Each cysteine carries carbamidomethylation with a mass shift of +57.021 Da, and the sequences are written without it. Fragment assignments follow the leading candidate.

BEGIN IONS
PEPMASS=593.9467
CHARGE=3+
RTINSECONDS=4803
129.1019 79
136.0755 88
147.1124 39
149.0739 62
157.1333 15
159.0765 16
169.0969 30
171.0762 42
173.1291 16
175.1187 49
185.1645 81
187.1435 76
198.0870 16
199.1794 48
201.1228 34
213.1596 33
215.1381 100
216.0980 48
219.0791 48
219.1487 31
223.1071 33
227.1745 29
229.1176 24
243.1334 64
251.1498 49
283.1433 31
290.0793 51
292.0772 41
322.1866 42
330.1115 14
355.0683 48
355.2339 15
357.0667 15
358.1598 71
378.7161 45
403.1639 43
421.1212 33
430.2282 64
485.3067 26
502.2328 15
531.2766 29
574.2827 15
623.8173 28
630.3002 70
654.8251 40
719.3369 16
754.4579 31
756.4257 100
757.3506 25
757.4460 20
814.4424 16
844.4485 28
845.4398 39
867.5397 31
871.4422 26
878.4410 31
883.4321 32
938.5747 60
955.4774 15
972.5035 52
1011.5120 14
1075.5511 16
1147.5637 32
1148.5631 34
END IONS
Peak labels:
* 129.1019 = y1-H2O
* 147.1124 = y1
* 292.0772 = b2
* 378.7161 = y7++
* 421.1212 = b3
* 430.2282 = y4
* 531.2766 = y5
* 574.2827 = y10++
* 623.8173 = y11++
* 756.4257 = y7
* 871.4422 = y8
* 1147.5637 = y10
* 1148.5631 = y10 iso1
Sequence: MCEIVFEDPKTPGEK (0.99)
Modified residues: only the fixed ones; Theoretical neutral mass: 1778.8219 Da; Matched intensity: 23%; Backbone bonds with an ion: 9 of 14; Source protein: Bifunctional glutamate/proline--tRNA ligase (Eprs1, Q8CGC7); Protein's organism: Mus musculus; Precursor neutral mass: 1778.818 Da; Residues whose order the peaks leave open: M1-C2, F6-E7, P9-K10, P12-E14

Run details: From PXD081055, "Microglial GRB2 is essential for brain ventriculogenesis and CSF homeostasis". Sample organism: Mus musculus. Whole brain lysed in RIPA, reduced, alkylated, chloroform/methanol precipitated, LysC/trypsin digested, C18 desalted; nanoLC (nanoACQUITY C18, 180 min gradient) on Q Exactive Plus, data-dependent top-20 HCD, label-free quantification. Experimental condition: material: whole brain; genotype: microglia-specific Grb2 knockout (Cx3cr1-Cre Grb2 fl/fl); health: hydrocephalus. Protease for the digest: trypsin. The mass spectrometer used was Q Exactive Plus, with HCD as the fragmentation method.